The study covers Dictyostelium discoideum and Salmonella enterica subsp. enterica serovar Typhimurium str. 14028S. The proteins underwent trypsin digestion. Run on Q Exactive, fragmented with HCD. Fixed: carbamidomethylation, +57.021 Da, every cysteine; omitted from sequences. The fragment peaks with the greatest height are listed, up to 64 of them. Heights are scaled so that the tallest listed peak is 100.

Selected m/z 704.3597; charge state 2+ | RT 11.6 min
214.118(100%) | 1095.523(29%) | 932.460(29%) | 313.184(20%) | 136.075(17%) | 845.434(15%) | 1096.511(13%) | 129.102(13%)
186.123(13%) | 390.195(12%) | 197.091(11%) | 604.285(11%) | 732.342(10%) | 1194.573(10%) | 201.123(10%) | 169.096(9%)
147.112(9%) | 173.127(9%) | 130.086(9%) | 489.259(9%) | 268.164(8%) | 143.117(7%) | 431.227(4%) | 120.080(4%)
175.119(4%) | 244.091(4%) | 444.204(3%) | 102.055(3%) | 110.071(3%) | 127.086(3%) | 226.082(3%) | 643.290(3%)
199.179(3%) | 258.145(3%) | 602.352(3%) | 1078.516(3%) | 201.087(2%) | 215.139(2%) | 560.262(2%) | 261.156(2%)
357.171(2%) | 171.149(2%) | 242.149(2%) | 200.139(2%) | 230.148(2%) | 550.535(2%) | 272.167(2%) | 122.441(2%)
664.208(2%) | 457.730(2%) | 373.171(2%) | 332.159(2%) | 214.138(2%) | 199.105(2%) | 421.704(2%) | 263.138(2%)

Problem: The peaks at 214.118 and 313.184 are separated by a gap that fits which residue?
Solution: The gap equals 99.066 and corresponds to valine (V), which has a residue mass of 99.068.

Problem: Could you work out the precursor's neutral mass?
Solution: 1406.705 Da, found by subtracting 1.00728 from the m/z and multiplying the difference by 2.

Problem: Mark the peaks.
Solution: {"214.118": "b2", "1095.523": "y9", "932.460": "y8", "313.184": "b3", "136.075": "imm(Y)", "845.434": "y7", "129.102": "y1-H2O", "186.123": "a2", "390.195": "y3", "197.091": "b2-NH3", "604.285": "y5", "732.342": "y6", "1194.573": "y10", "201.123": "internal SL", "147.112": "y1", "173.127": "internal SL-CO", "130.086": "y1-NH3", "489.259": "y4", "244.091": "internal QD", "444.204": "internal SLQD", "102.055": "imm(E)", "258.145": "y2-H2O", "1078.516": "y9-NH3", "357.171": "internal LQD", "242.149": "internal LQ", "457.730": "y8-H2O++", "373.171": "y3-NH3", "263.138": "internal VY"}

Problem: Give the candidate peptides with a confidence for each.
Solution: VNVYSLQDVNEK
Estimated confidence: high

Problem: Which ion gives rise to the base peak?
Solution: m/z 214.118 is b2: the first 2 residues (VN), charge 1+.

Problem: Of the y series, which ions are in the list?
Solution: y1, y3, y4, y5, y6, y7, y8, y9 and y10.

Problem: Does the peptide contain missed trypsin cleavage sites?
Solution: No.